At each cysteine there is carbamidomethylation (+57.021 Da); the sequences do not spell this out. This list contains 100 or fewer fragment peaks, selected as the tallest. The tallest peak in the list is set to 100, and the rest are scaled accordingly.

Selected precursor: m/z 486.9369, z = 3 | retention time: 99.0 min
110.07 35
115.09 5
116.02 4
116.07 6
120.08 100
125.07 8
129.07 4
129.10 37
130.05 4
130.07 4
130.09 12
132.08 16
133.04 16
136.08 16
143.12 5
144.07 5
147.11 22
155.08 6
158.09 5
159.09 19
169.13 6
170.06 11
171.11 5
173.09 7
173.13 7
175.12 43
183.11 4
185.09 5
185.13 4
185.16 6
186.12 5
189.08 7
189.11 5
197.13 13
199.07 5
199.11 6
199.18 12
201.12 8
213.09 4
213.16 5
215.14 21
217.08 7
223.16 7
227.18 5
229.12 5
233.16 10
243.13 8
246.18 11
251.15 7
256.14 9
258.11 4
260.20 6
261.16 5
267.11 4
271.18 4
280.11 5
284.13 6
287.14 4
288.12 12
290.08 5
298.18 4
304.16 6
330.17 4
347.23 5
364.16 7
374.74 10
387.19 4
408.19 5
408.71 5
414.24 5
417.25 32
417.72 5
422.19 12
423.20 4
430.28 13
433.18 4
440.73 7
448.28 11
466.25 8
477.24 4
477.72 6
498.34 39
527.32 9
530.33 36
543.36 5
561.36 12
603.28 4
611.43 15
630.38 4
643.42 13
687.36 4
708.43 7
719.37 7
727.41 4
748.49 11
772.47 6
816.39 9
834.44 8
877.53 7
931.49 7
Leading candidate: GKVEICELLLER
Chance of being right: 0.99
Mods: only the fixed ones
Formula: C63H111N17O20S
Precursor error: -1.6 ppm
Cleavages seen: 8 of 11
Taxon: Mus musculus
Observed mass: 1457.789 Da
Order taken from the database: G1-K2, V3-E4, C6-E7
Peak labels: 133.04 (imm(C(cam))), 158.09 (y1-NH3), 175.12 (y1), 186.12 (b2), 199.11 (b4-NH3++), 287.14 (y2-NH3), 304.16 (y2), 414.24 (b4), 417.25 (y3), 527.32 (b5), 530.33 (y4), 643.42 (y5), 816.39 (b7)

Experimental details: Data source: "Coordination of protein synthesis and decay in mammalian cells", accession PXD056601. The sample derives from Mus musculus. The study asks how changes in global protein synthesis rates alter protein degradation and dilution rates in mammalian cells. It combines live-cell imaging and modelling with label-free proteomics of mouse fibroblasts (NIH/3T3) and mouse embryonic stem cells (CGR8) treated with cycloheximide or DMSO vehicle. The digestion used trypsin. MS2 spectra: HCD, acquired on Orbitrap Exploris 480.